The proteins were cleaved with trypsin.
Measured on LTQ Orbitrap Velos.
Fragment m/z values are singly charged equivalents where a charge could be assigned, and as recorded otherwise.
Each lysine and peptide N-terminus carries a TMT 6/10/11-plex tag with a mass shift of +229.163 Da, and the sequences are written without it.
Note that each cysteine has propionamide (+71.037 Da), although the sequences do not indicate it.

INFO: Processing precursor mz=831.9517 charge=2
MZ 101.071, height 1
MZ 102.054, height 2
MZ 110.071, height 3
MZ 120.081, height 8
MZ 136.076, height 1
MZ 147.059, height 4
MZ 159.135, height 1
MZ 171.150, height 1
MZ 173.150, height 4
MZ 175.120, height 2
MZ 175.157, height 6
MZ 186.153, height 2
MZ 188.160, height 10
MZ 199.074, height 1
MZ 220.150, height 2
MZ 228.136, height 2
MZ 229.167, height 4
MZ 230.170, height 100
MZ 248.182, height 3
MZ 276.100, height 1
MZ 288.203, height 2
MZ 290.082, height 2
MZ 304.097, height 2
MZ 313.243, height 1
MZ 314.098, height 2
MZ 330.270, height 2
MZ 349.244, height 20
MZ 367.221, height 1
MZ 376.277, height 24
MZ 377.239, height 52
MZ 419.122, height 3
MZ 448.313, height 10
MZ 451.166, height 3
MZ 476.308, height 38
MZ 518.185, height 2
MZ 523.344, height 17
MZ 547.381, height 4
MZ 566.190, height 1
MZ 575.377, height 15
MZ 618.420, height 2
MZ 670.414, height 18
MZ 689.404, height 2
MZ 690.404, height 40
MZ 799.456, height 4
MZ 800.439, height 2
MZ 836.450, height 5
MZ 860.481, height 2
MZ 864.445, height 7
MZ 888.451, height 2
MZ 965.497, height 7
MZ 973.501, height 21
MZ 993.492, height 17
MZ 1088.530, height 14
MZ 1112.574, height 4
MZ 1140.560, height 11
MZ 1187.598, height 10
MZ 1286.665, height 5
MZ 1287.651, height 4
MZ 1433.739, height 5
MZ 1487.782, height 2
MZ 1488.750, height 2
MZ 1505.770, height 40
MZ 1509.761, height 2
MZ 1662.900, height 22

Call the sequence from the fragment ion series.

Precursor (2+) at m/z 831.9517: neutral mass 1661.889 Da.

y series, reading in from the C-terminus, initial value water plus a proton (19.018):
y1 376.277: +357.259 = K(+229.16)
y2 523.344: +147.067 = F
y3 670.414: +147.070 = F
y4 799.456: +129.042 = E
y5 973.501: +174.045 = C(+71.04)
y6 1088.530: +115.029 = D
y7 1187.598: +99.068 = V
y8 1286.665: +99.067 = V
MH+ - last y ion: 376.23 = F with the terminal +229.16

b ions: N-terminus first, starting mass one proton (1.007):
b1 377.239: +376.232 = F with the terminal +229.16
b2 476.308: +99.069 = V
b3 575.377: +99.069 = V
b4 690.404: +115.027 = D
b5 864.445: +174.041 = C(+71.04)
b6 993.492: +129.047 = E
b7 1140.560: +147.068 = F
Taking water and the last b ion from MH+ leaves 504.33 = a gap that could be F + K(+229.16)

Peptide: FVVDCEFFK | calculated mass: 1661.889 Da.

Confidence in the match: 99%
Fragment ions:
* 102.054 = E immonium
* 120.081 = F immonium
* 230.170 = intact tag
* 276.100 = int. CE-CO
* 290.082 = int. DC
* 304.097 = int. CE
* 349.244 = a1
* 376.277 = y1
* 377.239 = b1
* 419.122 = int. DCE
* 448.313 = a2
* 451.166 = int. CEF
* 476.308 = b2
* 523.344 = y2
* 547.381 = a3
* 566.190 = int. DCEF
* 575.377 = b3
* 670.414 = y3
* 690.404 = b4
* 799.456 = y4
* 836.450 = a5
* 864.445 = b5
* 965.497 = a6
* 973.501 = y5
* 993.492 = b6
* 1088.530 = y6
* 1140.560 = b7
* 1187.598 = y7
* 1286.665 = y8
* 1662.900 = p